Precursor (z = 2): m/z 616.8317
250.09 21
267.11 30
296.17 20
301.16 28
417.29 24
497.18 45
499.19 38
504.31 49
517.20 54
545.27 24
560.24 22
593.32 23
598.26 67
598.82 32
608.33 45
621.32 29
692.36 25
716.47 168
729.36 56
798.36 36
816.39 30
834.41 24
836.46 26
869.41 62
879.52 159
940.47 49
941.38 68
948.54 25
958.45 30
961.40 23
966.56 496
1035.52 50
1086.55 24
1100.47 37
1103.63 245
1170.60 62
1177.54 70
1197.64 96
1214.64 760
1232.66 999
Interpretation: EHSYVLSAAKK (99%)
Share of listed intensity explained: 64%
Bonds covered: 8 of 10
Species: Homo sapiens
Observed mass: 1231.649 Da
What each peak is: 267.11 b2 | 499.19 b4-H2O | 504.31 y5 | 517.20 b4 | 598.26 b5-H2O | 608.33 p-NH3++ | 716.47 y7 | 729.36 b6 | 798.36 b7-H2O | 816.39 b7 | 869.41 b8-H2O | 879.52 y8 | 940.47 b9-H2O | 948.54 y9-H2O | 958.45 b9 | 966.56 y9 | 1086.55 b10 | 1103.63 y10 | 1232.66 p

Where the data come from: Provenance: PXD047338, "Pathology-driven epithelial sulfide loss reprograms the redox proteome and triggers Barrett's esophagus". Source organism: Homo sapiens. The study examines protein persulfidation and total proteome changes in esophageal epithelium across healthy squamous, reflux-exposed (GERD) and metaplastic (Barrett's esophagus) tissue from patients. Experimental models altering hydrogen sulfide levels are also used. Conditions of this sample: material: esophageal biopsy. The proteins underwent trypsin digestion. Instrument of acquisition: timsTOF Pro 2.